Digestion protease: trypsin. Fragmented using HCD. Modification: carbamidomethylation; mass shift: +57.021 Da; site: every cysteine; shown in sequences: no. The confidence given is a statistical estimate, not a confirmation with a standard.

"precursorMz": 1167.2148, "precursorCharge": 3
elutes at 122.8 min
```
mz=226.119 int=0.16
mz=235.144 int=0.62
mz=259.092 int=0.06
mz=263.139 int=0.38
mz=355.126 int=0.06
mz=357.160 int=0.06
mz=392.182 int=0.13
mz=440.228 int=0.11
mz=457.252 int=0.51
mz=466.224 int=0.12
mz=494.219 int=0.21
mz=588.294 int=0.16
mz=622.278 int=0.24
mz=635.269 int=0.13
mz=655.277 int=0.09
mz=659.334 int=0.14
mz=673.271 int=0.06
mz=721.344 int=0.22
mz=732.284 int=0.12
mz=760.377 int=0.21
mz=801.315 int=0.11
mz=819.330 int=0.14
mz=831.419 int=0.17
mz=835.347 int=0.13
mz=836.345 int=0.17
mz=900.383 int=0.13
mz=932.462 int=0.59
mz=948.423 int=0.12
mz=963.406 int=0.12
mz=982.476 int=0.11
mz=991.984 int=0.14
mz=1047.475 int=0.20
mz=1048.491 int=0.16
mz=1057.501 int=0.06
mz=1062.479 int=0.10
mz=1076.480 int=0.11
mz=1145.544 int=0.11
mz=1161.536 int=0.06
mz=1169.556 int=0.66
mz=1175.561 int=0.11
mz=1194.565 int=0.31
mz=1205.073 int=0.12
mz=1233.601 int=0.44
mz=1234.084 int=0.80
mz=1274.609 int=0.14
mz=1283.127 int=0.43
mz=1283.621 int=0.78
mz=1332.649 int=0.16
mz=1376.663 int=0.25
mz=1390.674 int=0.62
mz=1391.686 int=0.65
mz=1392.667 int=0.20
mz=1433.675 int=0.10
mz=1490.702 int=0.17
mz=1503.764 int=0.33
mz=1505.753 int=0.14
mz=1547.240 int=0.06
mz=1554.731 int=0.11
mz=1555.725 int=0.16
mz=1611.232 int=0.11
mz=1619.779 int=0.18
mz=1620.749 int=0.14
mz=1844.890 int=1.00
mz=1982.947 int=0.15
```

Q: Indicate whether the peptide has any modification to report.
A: No, nothing to report.

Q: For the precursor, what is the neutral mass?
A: Mass (neutral) 3498.623 Da, computed as (m/z − 1.00728) × 3.

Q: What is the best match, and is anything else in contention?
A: YVEENNSVVGAPQMHPEDLPVFDTATAMPGQR (prob. 0.99)

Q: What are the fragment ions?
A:
| m/z | ion |
|---|---|
| 457.252 | y4 |
| 588.294 | y5 |
| 659.334 | y6 |
| 760.377 | y7 |
| 831.419 | y8 |
| 932.462 | y9 |
| 1194.565 | y11 |
| 1390.674 | y13 |
| 1503.764 | y14 |
| 1844.890 | y17 |
| 1169.556 | y21^2 |
| 1205.073 | y22^2 |
| 1233.601 | y23^2 |
| 1283.127 | y24^2 |
| 1332.649 | y25^2 |
| 1554.731 | y29^2 |
| 263.139 | b2 |
| 392.182 | b3 |
| 635.269 | b5 |
| 836.345 | b7 |
| 440.228 | y4-NH3 |
| 982.476 | y18-H2O^2 |
| 1048.491 | y19-NH3^2 |
| 1274.609 | y24-NH3^2 |
| 732.284 | b6-NH3 |
| 819.330 | b7-NH3 |
| 235.144 | a2 |
| 1161.536 | p-NH3^3 |
| 226.119 | internal PQ |
| 259.092 | internal EE |
| 357.160 | internal PQM |
| 494.219 | internal PQMH |
| 1283.621 | y24^2 13C |
| 1391.686 | y13 13C |

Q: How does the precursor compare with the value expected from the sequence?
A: Taking 1167.2134 as the calculated m/z, the error equals +1.2 ppm.

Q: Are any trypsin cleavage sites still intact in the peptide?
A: Zero missed sites.